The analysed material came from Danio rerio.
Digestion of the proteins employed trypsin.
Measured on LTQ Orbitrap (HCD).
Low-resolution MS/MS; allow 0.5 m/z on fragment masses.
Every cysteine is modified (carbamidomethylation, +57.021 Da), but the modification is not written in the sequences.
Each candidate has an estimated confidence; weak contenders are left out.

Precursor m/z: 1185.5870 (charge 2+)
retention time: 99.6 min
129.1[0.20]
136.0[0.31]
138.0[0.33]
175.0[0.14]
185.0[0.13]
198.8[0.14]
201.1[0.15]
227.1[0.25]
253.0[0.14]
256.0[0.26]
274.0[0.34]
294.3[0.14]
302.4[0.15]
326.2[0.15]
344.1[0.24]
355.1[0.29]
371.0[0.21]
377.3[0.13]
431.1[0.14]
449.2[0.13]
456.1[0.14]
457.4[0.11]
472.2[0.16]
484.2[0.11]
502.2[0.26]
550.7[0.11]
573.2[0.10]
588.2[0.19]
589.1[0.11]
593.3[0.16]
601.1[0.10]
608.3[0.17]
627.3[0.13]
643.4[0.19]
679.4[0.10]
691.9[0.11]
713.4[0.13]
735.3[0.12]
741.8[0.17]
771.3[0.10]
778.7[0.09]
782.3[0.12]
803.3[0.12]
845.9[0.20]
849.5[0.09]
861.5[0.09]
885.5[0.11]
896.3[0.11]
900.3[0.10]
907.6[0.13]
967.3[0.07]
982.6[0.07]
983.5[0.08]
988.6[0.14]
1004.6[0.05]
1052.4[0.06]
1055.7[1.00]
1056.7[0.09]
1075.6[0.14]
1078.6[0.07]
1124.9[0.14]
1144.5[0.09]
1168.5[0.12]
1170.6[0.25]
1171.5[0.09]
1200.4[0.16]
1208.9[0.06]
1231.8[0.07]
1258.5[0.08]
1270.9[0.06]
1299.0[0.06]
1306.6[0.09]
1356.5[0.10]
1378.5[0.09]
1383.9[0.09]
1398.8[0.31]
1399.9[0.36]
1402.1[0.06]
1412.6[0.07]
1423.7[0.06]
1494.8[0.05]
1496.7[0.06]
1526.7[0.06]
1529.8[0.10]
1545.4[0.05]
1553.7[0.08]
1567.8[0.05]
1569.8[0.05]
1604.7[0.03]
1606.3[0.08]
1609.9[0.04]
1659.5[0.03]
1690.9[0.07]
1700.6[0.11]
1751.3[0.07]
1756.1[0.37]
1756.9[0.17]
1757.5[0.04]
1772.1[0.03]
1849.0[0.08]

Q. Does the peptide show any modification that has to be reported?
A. None.

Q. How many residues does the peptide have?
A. Residue count: 23.

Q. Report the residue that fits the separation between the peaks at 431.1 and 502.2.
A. The interval measures 71.1 and matches alanine (A), residue mass 71.0.

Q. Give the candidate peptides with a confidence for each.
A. DLSDALPEMPMDPITGVGVVASR (98%)

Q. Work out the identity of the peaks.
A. 1055.7 y11, 1756.1 y17, 1398.8 y14, 502.2 b5, 1170.6 y12, 588.2 y6, 1756.9 y17 iso1, 1200.4 b11, 201.1 a2, 431.1 b4, 175.0 y1, 484.2 b5-H2O, 1529.8 y15, 1171.5 y12 iso1, 1056.7 y11 iso1, 1412.6 b13, 1052.4 b10-NH3